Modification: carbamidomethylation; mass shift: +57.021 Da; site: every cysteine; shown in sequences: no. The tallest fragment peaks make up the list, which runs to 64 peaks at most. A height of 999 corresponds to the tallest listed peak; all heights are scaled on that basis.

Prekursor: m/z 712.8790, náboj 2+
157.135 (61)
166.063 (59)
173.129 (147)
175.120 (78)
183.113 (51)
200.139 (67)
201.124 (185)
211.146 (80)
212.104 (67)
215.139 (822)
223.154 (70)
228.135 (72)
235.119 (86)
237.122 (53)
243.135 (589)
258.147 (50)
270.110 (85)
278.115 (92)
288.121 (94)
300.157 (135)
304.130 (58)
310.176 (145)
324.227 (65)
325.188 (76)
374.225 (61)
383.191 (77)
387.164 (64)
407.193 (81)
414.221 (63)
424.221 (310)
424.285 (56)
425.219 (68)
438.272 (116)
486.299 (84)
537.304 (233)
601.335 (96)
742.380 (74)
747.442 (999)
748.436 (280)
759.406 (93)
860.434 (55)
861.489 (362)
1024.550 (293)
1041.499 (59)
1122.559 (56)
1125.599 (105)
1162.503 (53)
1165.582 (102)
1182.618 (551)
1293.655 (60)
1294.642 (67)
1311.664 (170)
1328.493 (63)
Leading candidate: IEGTYNPLLNYK, probability 0.99
PTMs: none | Chemical formula: C66H101N15O20 | Precursor error: +6.1 ppm | Intensity explained: 74% | Bond coverage: 9 of 11 | Measured neutral mass: 1423.743 Da | Stretches of unproven order: P7-L8, Y11-K12
Annotation:
310.18 y2
424.22 y3
537.30 y4
747.44 y6
374.23 y6(2+)
861.49 y7
1024.55 y8
1125.60 y9
1182.62 y10
1311.66 y11
243.14 b2
300.16 b3
407.19 y3-NH3
1293.66 y11-H2O
1294.64 y11-NH3
383.19 b4-H2O
215.14 a2
200.14 int(LN-CO)
211.15 int(PL)
212.10 int(NP)
228.14 int(LN)
270.11 int(EGT-H2O)
278.12 int(YN)
288.12 int(EGT)
324.23 int(PLL)
325.19 int(NPL)
438.27 int(NPLL)
601.34 int(PLLNY)

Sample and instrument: Sample conditions: organism: Plasmodium falciparum; strain: NF54; extract: streptavidin pull-down of biotinylated proteins; method: nanoLC-MS/MS Orbitrap Exploris 480 DDA positive mode. Digested with trypsin. Fragmentation by HCD.